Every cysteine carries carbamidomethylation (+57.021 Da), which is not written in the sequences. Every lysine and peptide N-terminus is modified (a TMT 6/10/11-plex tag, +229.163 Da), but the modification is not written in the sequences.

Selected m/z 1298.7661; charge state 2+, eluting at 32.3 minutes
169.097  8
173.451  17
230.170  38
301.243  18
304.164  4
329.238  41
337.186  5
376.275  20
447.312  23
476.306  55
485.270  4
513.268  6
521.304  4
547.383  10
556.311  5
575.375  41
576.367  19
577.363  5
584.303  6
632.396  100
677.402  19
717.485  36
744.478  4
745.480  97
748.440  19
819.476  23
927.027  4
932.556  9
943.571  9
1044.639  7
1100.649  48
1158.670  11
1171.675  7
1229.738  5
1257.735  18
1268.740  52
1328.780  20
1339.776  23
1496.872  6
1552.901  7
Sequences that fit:
* VFVGLPTTGGVAPAPAIAATEAK	0.90
Modified residues: only the fixed ones
Calculated mass: 2595.5042 Da
Precursor mass error: +5.2 ppm
From protein: Mitochondrial phosphate carrier protein 3, mitochondrial (MPT3, Q9FMU6)
Protein positions: 352-374
Taxon: Arabidopsis thaliana
Order not shown by the fragments: P6-T7, T8-G10, P13-A14, P15-A16, T20-E21
Fragment assignments: 376.275 (y1), 447.312 (y2), 677.402 (y4), 748.440 (y5), 819.476 (y6), 932.556 (y7), 1100.649 (y9), 1268.740 (y11), 1339.776 (y12), 329.238 (b1), 476.306 (b2), 575.375 (b3), 632.396 (b4), 745.480 (b5), 943.571 (b7), 1158.670 (b10), 1257.735 (b11), 1328.780 (b12), 1496.872 (b14), 301.243 (a1), 547.383 (a3), 717.485 (a5), 1229.738 (a11), 169.097 (int(AP)), 304.164 (int(FVG)), 337.186 (int(APAP)), 513.268 (int(PTTGGV)), 521.304 (int(PAPAIA)), 230.170 (intact tag)

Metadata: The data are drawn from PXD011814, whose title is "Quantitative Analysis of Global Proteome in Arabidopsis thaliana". Organism of origin: Arabidopsis thaliana. Liquid nitrogen grinding, urea lysis, TCA precipitation, trypsin digestion, TMT 6-plex labelling, high pH RP-HPLC into 18 fractions, nanoLC-MS/MS on Q Exactive with EASY-nLC 1000. Conditions of this sample: material: seedling. Enzyme: trypsin. Instrument: Q Exactive, HCD.